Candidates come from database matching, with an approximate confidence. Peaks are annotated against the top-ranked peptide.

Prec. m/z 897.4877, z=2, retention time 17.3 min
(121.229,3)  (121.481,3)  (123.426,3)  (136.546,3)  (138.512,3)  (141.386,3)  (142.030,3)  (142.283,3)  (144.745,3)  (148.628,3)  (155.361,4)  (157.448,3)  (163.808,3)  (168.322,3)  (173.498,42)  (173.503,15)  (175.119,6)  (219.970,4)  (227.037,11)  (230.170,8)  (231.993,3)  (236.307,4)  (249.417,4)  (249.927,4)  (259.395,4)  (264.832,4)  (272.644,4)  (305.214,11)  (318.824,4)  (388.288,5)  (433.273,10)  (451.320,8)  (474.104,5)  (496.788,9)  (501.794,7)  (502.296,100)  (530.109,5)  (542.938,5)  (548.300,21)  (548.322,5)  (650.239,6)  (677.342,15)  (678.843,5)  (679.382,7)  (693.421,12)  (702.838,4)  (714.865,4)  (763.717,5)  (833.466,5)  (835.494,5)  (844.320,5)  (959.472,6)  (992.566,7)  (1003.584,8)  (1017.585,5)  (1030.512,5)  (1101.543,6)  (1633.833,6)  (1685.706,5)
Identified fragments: {"y1": 451.320, "y3": 693.421, "y5": 835.494, "b1": 433.273, "b2": 548.300, "b3": 677.342, "b6": 959.472, "b7": 1030.512, "b8": 1101.543, "whole tag": 305.214}
ID: (+304.21)-QDEPGQAANQK(+304.21)
How sure: confident, 99%
PTMs: a TMTpro tag on the N-terminus and a TMTpro tag on K11
Share of listed intensity explained: 21%
Cleavages seen: 7 of 10
Protein match: AT-rich interactive domain-containing protein 2 (Arid2, D3ZJU0)
Protein positions: 1694-1704
Measured neutral mass: 1792.961 Da
Order not shown by the fragments: P4-Q6, N9-Q10

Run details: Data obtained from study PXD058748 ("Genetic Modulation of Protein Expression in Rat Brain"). The sample under study is from Rattus norvegicus. Recorded for this sample: material: whole brain. The peptides result from digestion with trypsin. Precursors were fragmented using HCD; instrument: Orbitrap Fusion.